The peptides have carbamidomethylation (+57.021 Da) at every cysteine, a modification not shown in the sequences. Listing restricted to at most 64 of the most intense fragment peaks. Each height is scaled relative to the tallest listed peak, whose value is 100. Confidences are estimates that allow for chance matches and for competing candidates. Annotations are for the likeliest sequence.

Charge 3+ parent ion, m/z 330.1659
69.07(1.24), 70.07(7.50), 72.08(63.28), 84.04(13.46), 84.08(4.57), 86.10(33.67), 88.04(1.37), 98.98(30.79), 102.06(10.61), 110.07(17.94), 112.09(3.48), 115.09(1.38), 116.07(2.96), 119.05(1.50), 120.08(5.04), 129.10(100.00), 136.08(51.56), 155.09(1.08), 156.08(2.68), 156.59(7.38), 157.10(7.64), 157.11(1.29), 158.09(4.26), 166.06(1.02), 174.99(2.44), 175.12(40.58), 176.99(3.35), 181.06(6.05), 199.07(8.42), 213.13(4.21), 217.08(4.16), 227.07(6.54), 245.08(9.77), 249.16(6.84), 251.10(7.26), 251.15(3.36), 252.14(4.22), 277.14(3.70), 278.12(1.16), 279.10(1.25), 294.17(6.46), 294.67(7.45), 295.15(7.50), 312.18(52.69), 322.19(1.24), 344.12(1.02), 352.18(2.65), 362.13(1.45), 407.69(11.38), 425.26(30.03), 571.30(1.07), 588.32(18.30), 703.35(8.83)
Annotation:
* 129.10 = a2
* 72.08 = V immonium
* 312.18 = y2
* 136.08 = Y immonium
* 175.12 = y1
* 86.10 = L/I immonium
* 425.26 = y3
* 588.32 = y4
* 110.07 = H immonium
* 84.04 = E-H2O immonium
* 102.06 = E immonium
* 245.08 = ED internal
* 703.35 = y5
* 157.10 = b2
* 295.15 = y2-NH3
* 294.67 = y4++
* 156.59 = y2++
* 251.10 = DY-CO internal
* 227.07 = ED-H2O internal
* 294.17 = y2-H2O
* 158.09 = y1-NH3
* 213.13 = y3++
* 217.08 = ED-CO internal
* 112.09 = R-NH3 immonium
* 251.15 = IH internal
* 352.18 = y5++
* 88.04 = D immonium
* 157.11 = y1-H2O
* 279.10 = DY internal
* 571.30 = y4-NH3
Best hit: GVEDYIHR
How sure: 99%
PTMs: none | Precursor mass error: -1.5 ppm | Bond coverage: 6 of 7 | Source protein: RNA helicase (MEDL_34609, A0A8S3SL76) | Position in protein: 589-596 | Measured neutral mass: 987.476 Da | Residues the ladder does not order: G1-V2

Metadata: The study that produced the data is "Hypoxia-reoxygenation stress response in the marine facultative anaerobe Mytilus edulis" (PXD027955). organism=Mytilus edulis. Recorded for this sample: material: digestive gland mitochondria; extract: phosphoprotein enrichment; treatment: normoxic control. Cleaved with trypsin. Instrument: Q Exactive.